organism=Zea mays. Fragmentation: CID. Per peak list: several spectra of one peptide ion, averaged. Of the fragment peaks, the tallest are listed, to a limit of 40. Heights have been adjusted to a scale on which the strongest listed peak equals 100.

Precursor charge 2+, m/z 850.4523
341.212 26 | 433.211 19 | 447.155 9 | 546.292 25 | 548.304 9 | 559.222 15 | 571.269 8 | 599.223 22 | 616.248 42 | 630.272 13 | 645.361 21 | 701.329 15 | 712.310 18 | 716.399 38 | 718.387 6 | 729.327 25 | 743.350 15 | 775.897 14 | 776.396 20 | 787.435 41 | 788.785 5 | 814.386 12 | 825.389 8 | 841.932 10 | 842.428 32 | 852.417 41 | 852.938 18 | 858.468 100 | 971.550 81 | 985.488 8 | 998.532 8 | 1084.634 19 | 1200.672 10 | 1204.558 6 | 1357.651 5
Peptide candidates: {"AVTDNDIIAAAVLSGNR": "high, 99%"}
Modifications: none
Chemical formula: C71H122N22O26
Backbone bonds with an ion: 8 of 16
Residues the ladder does not order: A1-D6, S14-R17
Fragment ions: 433.211 -> y_4 | 546.292 -> y_5 | 645.361 -> y_6 | 716.399 -> y_7 | 787.435 -> y_8 | 858.468 -> y_9 | 971.550 -> y_10 | 1084.634 -> y_11 | 616.248 -> b_6 | 729.327 -> b_7 | 842.428 -> b_8 | 599.223 -> b_6-NH3 | 712.310 -> b_7-NH3 | 825.389 -> b_8-NH3 | 701.329 -> a_7 | 841.932 -> precursor-NH3 2+